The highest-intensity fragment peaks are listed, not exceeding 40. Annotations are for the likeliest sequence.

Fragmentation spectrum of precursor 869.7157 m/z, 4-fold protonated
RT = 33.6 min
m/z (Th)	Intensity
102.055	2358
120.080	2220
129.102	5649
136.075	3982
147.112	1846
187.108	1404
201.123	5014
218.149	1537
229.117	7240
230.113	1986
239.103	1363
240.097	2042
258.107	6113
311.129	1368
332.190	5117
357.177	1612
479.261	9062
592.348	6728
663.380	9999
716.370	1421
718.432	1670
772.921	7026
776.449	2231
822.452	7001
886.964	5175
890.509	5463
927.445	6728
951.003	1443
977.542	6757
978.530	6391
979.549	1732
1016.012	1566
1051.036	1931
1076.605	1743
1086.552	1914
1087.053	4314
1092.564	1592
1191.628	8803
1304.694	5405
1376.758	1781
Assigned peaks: 147.112 y(1) | 218.149 y(2) | 332.190 y(3) | 479.261 y(4) | 592.348 y(5) | 663.380 y(6) | 890.509 y(8) | 977.542 y(9) | 1076.605 y(10) | 1191.628 y(11) | 718.432 b(6) | 716.370 b(14) 2+ | 772.921 b(15) 2+ | 822.452 b(16) 2+ | 886.964 b(17) 2+ | 951.003 b(18) 2+ | 1051.036 b(20) 2+ | 1086.552 b(21) 2+ | 129.102 y(1)-H2O | 201.123 y(2)-NH3 | 187.108 internal VS | 229.117 internal VE | 230.113 internal EQ-CO | 240.097 internal EQ-H2O | 258.107 internal EQ | 357.177 internal VEQ | 102.055 immonium E | 120.080 immonium F | 1087.053 b(21) 2+ 13C
Suggested sequence: KHQKPVPAM(ox)GVQGGIVEQEAAIDVSNIAIFNAK
Conf.: 99%
Not ruled out: none
Modifications: oxidation on M9; Elemental formula: C153H251N43O47S; Theoretical neutral mass: 3474.8293 Da; Precursor error: +1.3 ppm; Share of listed intensity explained: 78%; Backbone bonds with an ion: 18 of 32; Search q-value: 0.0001; From protein: Large ribosomal subunit protein uL24 (rplX, Q9KNZ5); Observed mass: 3474.834 Da

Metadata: The sample originates from Vibrio cholerae O1 biovar El Tor str. N16961. Experimental condition: material: cell lysate immunoprecipitate; genotype: wild type with SPA-tagged vcdP over-expression plasmid; treatment: anti-FLAG pull-down; medium: LB; time: mid-log phase. Protease for the digest: trypsin. Acquisition details: instrument Q Exactive Plus, fragmentation HCD.